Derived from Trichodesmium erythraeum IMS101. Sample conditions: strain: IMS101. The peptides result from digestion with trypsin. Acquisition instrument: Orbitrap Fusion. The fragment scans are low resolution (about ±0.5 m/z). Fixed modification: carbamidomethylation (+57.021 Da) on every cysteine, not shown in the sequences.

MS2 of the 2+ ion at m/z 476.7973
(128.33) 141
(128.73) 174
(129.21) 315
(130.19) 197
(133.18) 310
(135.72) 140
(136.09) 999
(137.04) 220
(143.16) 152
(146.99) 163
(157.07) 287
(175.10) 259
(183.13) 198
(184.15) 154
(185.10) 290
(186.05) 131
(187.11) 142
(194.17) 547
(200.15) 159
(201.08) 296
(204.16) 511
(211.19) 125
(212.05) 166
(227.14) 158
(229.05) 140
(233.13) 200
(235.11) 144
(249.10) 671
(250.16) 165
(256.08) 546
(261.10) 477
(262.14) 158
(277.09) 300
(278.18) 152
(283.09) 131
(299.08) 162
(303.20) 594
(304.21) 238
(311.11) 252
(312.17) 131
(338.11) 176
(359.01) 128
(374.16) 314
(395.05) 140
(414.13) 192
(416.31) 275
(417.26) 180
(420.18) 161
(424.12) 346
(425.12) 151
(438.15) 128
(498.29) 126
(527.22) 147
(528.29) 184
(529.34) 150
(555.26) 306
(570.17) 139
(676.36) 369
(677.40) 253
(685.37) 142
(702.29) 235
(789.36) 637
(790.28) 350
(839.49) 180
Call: LYFLIVGK, probability 99%
Modifications: none | Precursor mass error: +0.7 ppm | Matched intensity: 30% | Bonds covered: 7 of 7 | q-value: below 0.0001 | Precursor neutral mass: 951.580 Da
Peak identities:
(128.33) 141 <?>
(128.73) 174 <?>
(129.21) 315 <?>
(130.19) 197 <?>
(133.18) 310 <?>
(135.72) 140 <?>
(136.09) 999 <immonium Y>
(137.04) 220 <?>
(143.16) 152 <?>
(146.99) 163 <y1+>
(157.07) 287 <?>
(175.10) 259 <?>
(183.13) 198 <?>
(184.15) 154 <?>
(185.10) 290 <?>
(186.05) 131 <?>
(187.11) 142 <y2-NH3+>
(194.17) 547 <?>
(200.15) 159 <?>
(201.08) 296 <?>
(204.16) 511 <y2+>
(211.19) 125 <?>
(212.05) 166 <?>
(227.14) 158 <?>
(229.05) 140 <?>
(233.13) 200 <?>
(235.11) 144 <?>
(249.10) 671 <a2+>
(250.16) 165 <?>
(256.08) 546 <?>
(261.10) 477 <?>
(262.14) 158 <?>
(277.09) 300 <b2+>
(278.18) 152 <?>
(283.09) 131 <?>
(299.08) 162 <?>
(303.20) 594 <y3+>
(304.21) 238 <?>
(311.11) 252 <?>
(312.17) 131 <?>
(338.11) 176 <?>
(359.01) 128 <?>
(374.16) 314 <?>
(395.05) 140 <?>
(414.13) 192 <?>
(416.31) 275 <y4+>
(417.26) 180 <?>
(420.18) 161 <y7++>
(424.12) 346 <b3+>
(425.12) 151 <?>
(438.15) 128 <?>
(498.29) 126 <?>
(527.22) 147 <?>
(528.29) 184 <?>
(529.34) 150 <y5+>
(555.26) 306 <?>
(570.17) 139 <?>
(676.36) 369 <y6+>
(677.40) 253 <?>
(685.37) 142 <?>
(702.29) 235 <?>
(789.36) 637 <?>
(790.28) 350 <?>
(839.49) 180 <y7+>